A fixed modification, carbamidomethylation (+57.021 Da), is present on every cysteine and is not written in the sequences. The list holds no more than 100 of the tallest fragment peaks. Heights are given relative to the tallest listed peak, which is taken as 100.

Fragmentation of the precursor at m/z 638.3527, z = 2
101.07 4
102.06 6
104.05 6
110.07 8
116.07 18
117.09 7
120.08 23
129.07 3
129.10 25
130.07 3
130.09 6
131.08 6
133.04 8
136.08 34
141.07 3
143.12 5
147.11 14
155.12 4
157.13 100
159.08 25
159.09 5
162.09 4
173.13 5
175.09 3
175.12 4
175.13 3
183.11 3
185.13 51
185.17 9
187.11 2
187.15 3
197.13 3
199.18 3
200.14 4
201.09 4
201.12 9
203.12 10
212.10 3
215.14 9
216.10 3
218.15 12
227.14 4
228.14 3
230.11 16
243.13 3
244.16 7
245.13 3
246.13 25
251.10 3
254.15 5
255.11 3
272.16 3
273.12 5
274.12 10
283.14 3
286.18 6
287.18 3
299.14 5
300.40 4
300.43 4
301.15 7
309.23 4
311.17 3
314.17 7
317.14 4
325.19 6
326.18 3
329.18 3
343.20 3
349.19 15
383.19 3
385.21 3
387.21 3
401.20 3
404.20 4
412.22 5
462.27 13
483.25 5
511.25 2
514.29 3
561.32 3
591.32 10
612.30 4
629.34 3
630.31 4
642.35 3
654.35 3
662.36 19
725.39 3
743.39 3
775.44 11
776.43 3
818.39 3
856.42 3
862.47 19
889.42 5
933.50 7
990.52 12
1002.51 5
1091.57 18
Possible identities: unknown

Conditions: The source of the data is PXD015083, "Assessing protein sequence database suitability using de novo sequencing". Hydrogel squeezed from ampullae of Lorenzini, diluted in PPS surfactant/Tris, reduced (TCEP), alkylated (iodoacetamide), trypsin digested overnight, acidified, MCX solid phase extraction; label-free data-dependent LC-MS/MS on Orbitrap. Recorded for this sample: organism: Leucoraja erinacea (little skate); material: ampullae of Lorenzini hydrogel; extract: tryptic digest, MCX solid phase extraction. Digestion enzyme: trypsin. Fragmentation technique: HCD.